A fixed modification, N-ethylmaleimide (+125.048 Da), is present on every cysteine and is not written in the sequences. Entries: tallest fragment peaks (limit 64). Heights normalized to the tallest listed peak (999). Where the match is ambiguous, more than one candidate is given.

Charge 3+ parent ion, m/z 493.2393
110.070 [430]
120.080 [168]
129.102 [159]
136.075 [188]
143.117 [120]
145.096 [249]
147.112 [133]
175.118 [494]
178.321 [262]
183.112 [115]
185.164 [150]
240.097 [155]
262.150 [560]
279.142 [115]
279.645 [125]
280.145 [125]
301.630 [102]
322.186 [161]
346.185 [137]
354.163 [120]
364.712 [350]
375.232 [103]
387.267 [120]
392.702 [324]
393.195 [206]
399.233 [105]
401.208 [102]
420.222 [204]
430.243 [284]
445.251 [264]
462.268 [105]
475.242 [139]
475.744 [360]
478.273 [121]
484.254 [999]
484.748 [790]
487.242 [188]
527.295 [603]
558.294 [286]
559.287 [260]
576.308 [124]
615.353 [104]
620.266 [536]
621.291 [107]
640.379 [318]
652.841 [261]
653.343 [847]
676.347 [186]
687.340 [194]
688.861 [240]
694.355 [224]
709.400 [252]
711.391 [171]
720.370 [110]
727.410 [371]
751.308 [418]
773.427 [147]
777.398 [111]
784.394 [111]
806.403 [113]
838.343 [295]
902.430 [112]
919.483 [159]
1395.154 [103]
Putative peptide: RIEQLSMQDDSR, 0.99
Modifications: none
Chemical formula: C58H100N20O23S
Calculated mass: 1476.6991 Da
Share of listed intensity explained: 32%
Cleavages seen: 7 of 11
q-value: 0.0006
Protein: BY PROTMAP: gi|472585499|gb|EMS23053.1| HSP20-like chaperone domain protein [Rhodosporidium toruloides NP11] gi|647399387|emb|CDR44125.1| RHTO0S09e00144g1_1 [Rhodosporidium toruloides] (FGENESH: predicted gene_11.334, A0A0K3CMR5)
Residues the ladder does not order: R1-E3, Q8-D10
Peaks accounted for: 484.748 (b8-H2O^2), 527.295 (b4), 262.150 (y2), 620.266 (y5), 175.118 (y1), 751.308 (y6), 727.410 (b6), 640.379 (b5), 838.343 (y7), 709.400 (b6-H2O), 487.242 (precursor-H2O^3), 399.233 (b3), 301.630 (y5-H2O^2)

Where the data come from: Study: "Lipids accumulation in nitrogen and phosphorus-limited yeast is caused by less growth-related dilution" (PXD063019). The study covers Yarrowia lipolytica and Rhodotorula toruloides. Conditions of this sample: strain: IFO0880; material: cells; method: label-free data-dependent acquisition, Orbitrap Fusion Lumos. Protease used: trypsin. The data were collected using HCD fragmentation.